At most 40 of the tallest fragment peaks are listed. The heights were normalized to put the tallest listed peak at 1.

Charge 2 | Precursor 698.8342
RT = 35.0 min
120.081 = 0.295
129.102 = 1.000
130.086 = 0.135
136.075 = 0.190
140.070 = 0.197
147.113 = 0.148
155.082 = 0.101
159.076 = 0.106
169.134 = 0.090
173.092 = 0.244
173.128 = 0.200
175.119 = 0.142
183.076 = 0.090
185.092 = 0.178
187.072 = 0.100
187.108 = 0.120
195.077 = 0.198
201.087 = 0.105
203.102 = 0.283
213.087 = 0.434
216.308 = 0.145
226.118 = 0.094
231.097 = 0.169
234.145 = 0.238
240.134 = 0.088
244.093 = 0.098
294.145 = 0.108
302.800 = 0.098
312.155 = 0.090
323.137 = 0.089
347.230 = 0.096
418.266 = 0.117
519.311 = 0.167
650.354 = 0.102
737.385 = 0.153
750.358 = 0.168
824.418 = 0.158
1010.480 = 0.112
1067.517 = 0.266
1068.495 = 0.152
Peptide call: ETVGGESSMTALSK
Conf.: 99%
Alternative assignments: none
PTMs: none | Chemical formula: C56H97N15O24S | Monoisotopic mass: 1395.6552 Da | Bond coverage: 10 of 13 | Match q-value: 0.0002
Labelled peaks:
129.102,y1-18
130.086,y1-17
147.113,y1
203.102,a2
213.087,b2-18
231.097,b2
234.145,y2
244.093,internal GGE
312.155,b3-18
347.230,y3
418.266,y4
519.311,y5
650.354,y6
737.385,y7
824.418,y8
1010.480,y10

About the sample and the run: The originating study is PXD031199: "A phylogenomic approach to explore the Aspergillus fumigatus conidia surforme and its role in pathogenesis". Sample details: material: conidial surface peptides (trypsin shaving); medium: potato dextrose agar. The protein sample was treated with trypsin for digestion. Spectra were acquired on Q Exactive HF.